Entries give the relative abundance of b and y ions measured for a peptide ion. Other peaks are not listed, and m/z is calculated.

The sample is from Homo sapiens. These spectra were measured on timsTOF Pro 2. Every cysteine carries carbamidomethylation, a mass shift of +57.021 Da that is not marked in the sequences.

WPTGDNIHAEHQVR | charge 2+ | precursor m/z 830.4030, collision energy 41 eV
274.19 = 33 = y2+ | 402.25 = 90 = y3+ | 442.21 = 59 = b4+ | 539.30 = 44 = y4+ | 557.24 = 42 = b5+
668.35 = 49 = y5+ | 739.38 = 89 = y6+ | 784.36 = 100 = b7+ | 876.44 = 73 = y7+ | 921.42 = 25 = b8+
989.53 = 49 = y8+ | 992.46 = 51 = b9+ | 1103.57 = 37 = y9+ | 1121.50 = 21 = b10+ | 1218.60 = 37 = y10+
1258.56 = 16 = b11+ | 1275.62 = 44 = y11+ | 1376.67 = 24 = y12+ | 1386.62 = 40 = b12+ | 1473.72 = 31 = y13+

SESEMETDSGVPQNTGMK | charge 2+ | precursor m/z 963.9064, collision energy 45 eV
335.17 = 53 = y3+ | 433.16 = 51 = b4+ | 550.27 = 52 = y5+ | 564.20 = 23 = b5+ | 678.32 = 8 = y6+
693.24 = 35 = b6+ | 775.38 = 100 = y7+ | 794.29 = 31 = b7+ | 874.45 = 40 = y8+ | 909.31 = 39 = b8+
931.47 = 14 = y9+ | 996.35 = 44 = b9+ | 1018.50 = 25 = y10+ | 1053.37 = 30 = b10+ | 1133.53 = 30 = y11+
1152.44 = 26 = b11+ | 1234.57 = 20 = y12+ | 1363.62 = 23 = y13+

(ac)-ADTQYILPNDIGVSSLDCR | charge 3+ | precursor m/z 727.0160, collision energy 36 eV
330.13 = 62 = b3+ | 335.15 = 44 = y2+ | 450.18 = 67 = y3+ | 458.19 = 50 = b4+ | 563.26 = 79 = y4+
621.25 = 87 = b5+ | 650.29 = 83 = y5+ | 666.81 = 80 = y12++ | 723.36 = 100 = y13++ | 734.34 = 57 = b6+
737.32 = 84 = y6+ | 836.39 = 56 = y7+ | 893.41 = 53 = y8+ | 944.47 = 63 = b8+ | 1121.53 = 62 = y10+

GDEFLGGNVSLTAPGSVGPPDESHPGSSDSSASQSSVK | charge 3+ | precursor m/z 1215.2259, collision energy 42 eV
449.17 = 52 = b4+ | 790.34 = 22 = b8+ | 1021.95 = 56 = y21++ | 1192.04 = 21 = y25++ | 1209.56 = 100 = b25++
1227.55 = 55 = y26++ | 1261.61 = 55 = b13+ | 1278.08 = 64 = y27++

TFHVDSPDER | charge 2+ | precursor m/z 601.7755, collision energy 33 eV
304.16 = 38 = y2+ | 386.18 = 33 = b3+ | 485.25 = 26 = b4+ | 516.24 = 53 = y4+ | 600.28 = 20 = b5+
603.27 = 65 = y5+ | 718.30 = 100 = y6+ | 817.37 = 64 = y7+ | 954.43 = 70 = y8+